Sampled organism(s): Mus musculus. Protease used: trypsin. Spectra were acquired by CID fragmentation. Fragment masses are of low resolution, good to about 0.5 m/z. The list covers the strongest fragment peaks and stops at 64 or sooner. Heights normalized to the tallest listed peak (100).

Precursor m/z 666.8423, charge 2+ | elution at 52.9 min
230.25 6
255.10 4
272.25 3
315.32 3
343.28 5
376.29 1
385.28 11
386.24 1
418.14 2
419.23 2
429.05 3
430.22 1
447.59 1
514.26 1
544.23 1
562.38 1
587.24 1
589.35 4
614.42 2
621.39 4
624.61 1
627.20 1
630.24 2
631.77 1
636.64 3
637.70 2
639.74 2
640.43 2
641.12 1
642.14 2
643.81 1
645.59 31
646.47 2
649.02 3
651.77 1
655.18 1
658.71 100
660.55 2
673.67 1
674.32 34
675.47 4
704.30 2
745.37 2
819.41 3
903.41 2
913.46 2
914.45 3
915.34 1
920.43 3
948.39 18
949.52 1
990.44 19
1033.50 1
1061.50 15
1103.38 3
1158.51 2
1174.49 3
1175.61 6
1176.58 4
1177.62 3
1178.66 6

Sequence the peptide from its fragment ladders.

From precursor m/z 666.8423 and charge 2+, the neutral mass comes to 1331.670 Da.

y series, C-terminal residue first, counted from water plus a proton (19.018):
y2 272.25: +253.23 = a mass that would fit P + R
y3 385.28: +113.03 = L/I
y5 674.32: +289.04 = a mass that would fit C(+57.02) + E
y7 903.41: +229.09 = a mass that would fit D + N, or Q + T
y8 990.44: +87.03 = S
Last y -> MH+ (whole peptide): 342.24 = L/I with the terminal +229.16

From a start of one proton (1.007), the b ions read from the N-terminal end:
b1 343.28: +342.27 = L/I with the terminal +229.16
b(n) 819.41: +476.13 = a gap, not read here
b(n) 948.39: +128.98 = E
b(n) 1061.50: +113.11 = L/I
b(n) 1158.51: +97.01 = P
What is left from the last b ion to MH+ less water: 156.16 = R

From b 819.41, y 674.32 and the neutral mass: 160.05 = C(+57.02)

So far the sequence reads [TMT6plex]-LS(229.09 Da)C[Carbamidomethyl]ELPR, with masses in place of the unread parts. L stands for leucine or isoleucine, which have the same mass.

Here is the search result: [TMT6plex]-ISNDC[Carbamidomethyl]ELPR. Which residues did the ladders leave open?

The gap of 229.09 is ND, calculated 229.070.
Whole peptide: calculated 1331.671 Da, measured 1331.670.

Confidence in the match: firm, 99%
Annotation: 255.10 is y2-17 | 272.25 is y2 | 315.32 is a1 | 343.28 is b1 | 385.28 is y3 | 386.24 is y3 iso1 | 658.71 is prec-17^2 | 674.32 is y5 | 675.47 is y5 iso1 | 819.41 is b5 | 903.41 is y7 | 920.43 is a6 | 948.39 is b6 | 949.52 is b6 iso1 | 990.44 is y8 | 1061.50 is b7 | 1158.51 is b8